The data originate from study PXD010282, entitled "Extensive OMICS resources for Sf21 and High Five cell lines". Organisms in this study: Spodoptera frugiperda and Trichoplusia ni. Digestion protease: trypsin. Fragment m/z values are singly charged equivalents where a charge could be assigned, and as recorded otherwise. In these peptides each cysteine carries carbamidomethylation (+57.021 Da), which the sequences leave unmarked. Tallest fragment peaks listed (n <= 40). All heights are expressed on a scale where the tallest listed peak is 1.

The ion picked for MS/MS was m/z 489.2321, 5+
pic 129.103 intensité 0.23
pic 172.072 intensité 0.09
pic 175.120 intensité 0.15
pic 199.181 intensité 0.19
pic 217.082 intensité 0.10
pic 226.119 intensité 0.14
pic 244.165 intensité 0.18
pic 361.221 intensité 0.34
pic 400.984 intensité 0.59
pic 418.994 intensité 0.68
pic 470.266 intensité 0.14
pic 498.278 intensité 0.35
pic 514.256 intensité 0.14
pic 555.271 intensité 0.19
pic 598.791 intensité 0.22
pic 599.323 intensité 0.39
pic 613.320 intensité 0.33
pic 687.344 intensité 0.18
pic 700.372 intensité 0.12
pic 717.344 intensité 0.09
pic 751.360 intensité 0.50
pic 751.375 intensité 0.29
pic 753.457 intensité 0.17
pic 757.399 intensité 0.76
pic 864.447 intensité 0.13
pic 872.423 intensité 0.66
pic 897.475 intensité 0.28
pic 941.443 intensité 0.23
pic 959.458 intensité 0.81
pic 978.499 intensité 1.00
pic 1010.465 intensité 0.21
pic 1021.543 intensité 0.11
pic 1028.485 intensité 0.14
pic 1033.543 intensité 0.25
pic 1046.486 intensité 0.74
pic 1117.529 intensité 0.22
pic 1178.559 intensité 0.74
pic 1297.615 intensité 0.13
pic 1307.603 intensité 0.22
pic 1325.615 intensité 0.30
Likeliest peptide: KENLEHLGGMSEASSDGTTHSVR
Certainty: secure
Lower-ranked matches: none
Modified residues: none; Chemical formula: C98H160N32O39S; Theoretical neutral mass: 2441.1241 Da; Matched intensity: 65%; Bond coverage: 15 of 22; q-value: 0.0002; Observed mass: 2441.124 Da
Peak assignments: y1 (175.120), internal SE (217.082), y3 (361.221), y4 (498.278), b10^2+ (555.271), b11^2+ (598.791), y5 (599.323), y6 (700.372), b6 (751.375), y7 (757.399), b7 (864.447), y8 (872.423), y9-H2O (941.443), y9 (959.458), b9 (978.499), y10-H2O (1028.485), y10 (1046.486), y11 (1117.529), b11-H2O (1178.559), a12 (1297.615), b12-H2O (1307.603), b12 (1325.615)